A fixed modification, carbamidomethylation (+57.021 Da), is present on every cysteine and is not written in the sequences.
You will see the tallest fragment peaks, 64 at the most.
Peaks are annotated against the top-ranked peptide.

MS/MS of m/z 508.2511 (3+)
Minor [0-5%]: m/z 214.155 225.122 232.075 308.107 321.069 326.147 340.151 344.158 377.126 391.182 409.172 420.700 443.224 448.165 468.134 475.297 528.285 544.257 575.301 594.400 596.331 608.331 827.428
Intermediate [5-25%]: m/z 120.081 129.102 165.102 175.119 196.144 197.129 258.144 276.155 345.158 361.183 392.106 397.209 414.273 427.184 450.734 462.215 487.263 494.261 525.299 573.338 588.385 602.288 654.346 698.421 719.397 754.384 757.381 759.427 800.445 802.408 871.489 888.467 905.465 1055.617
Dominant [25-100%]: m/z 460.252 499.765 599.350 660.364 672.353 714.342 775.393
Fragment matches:
276.155: y2
391.182: y3
462.215: y4
575.301: y5
672.353: y6
800.445: y7
871.489: y8
1055.617: y10
608.331: y11 2+
308.107: b2
468.134: b3
129.102: y1-H2O
258.144: y2-H2O
654.346: y6-H2O
345.158: CAI internal
392.106: CCA internal
397.209: PLAD internal
120.081: imm(F)
Likeliest peptide: FCCAIAKPLADEK
Chance of being right: 0.99
PTMs: only the fixed ones; Calculated mass: 1521.7320 Da; Precursor error: -0.3 ppm; Explained intensity: 26%; Backbone bonds with an ion: 9 of 12; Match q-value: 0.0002; Protein: H/ACA ribonucleoprotein complex subunit 2 (PPAR00522_LOCUS16426, A0A7S0VCD9); Neutral mass: 1521.731 Da; Residues whose order the peaks leave open: F1-C2, A4-I5, E12-K13
Probably mixed in: QLDSIVGER [z=2] - y1 175.119, y3 361.183, y4 460.252, y5 573.338, y6 660.364, y7 775.393

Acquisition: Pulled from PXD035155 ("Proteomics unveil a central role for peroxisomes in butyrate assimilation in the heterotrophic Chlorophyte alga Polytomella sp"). This sample is of Polytomella sp. SAG 198.80 origin. Recorded for this sample: strain: SAG 198.80; material: cells; medium: HAP medium with acetate (1 gC/L); time: exponential growth phase. The peptides come from proteins digested with trypsin. Measurements were performed with Q Exactive HF as the instrument.